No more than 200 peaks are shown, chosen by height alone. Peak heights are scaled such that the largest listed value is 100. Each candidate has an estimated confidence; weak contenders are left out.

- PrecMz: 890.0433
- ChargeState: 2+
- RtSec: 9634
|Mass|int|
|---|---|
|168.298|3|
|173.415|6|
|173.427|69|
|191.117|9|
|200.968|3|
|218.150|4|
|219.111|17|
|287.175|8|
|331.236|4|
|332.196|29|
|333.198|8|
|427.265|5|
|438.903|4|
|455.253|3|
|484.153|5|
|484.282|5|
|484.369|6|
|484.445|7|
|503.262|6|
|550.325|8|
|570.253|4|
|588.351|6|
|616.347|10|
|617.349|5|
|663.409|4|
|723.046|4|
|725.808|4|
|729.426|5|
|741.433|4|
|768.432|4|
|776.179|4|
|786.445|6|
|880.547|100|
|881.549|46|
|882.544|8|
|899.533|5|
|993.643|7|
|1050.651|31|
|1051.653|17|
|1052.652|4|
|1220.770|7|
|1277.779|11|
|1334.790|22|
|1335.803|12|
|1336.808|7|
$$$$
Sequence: AFLIGGGIGIPPLLELAK
Certainty: 0.99
Modified residues: none
Formula: C86H143N19O21
Monoisotopic mass: 1778.0706 Da
Mass error: +0.8 ppm
What each peak is:
y8	880.547
y8 iso1	881.549
y10	1050.651
b3	332.196
y14	1334.790
y10 iso1	1051.653
b2	219.111
y14 iso1	1335.803
y13	1277.779
b7	616.347
a2	191.117
b3 iso1	333.198
int(PPLLE)	550.325
y12	1220.770
y9	993.643
y14 iso2	1336.808
b9	786.445
a7	588.351
b5-18	484.282
b4-18	427.265
b7 iso1	617.349
b10	899.533
b8	729.426
y10 iso2	1052.652
b9-18	768.432
y3	331.236
y2	218.150
int(PPLLEL)	663.409

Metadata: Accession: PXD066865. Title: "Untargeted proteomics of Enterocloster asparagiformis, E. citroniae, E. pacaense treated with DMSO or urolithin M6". Protease: trypsin. The mass spectrometer used for acquisition was Orbitrap Fusion.